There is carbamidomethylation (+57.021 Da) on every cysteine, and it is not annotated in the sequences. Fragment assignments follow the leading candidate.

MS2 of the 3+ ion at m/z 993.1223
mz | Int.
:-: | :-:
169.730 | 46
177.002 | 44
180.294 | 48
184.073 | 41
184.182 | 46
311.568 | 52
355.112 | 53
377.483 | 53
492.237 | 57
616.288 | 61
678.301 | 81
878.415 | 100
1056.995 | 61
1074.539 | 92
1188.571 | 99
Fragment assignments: 492.237 -> y4+; 678.301 -> y6+; 878.415 -> y8+; 1074.539 -> y10+; 1188.571 -> y11+
Interpretation: AEDATSPDSDVTDFGPIANPVSIADESTR (prob. 0.60); else another sequence or form (prob. 0.40)
Observed mass: 2976.345 Da

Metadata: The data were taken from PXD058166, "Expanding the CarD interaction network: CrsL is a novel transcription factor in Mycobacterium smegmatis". This one is from Mycolicibacterium smegmatis. Experimental condition: material: cells; genotype: CarD-FLAG; treatment: anhydrotetracycline induction; dose: 1 ng/mL anhydrotetracycline; time: stationary phase (24 h); medium: Middlebrook 7H9 with 0.2% glycerol and 0.05% Tween 80; extract: anti-FLAG immunoprecipitation eluate. The digest was prepared with trypsin. Fragmentation by HCD; spectra measured on Orbitrap Fusion Lumos.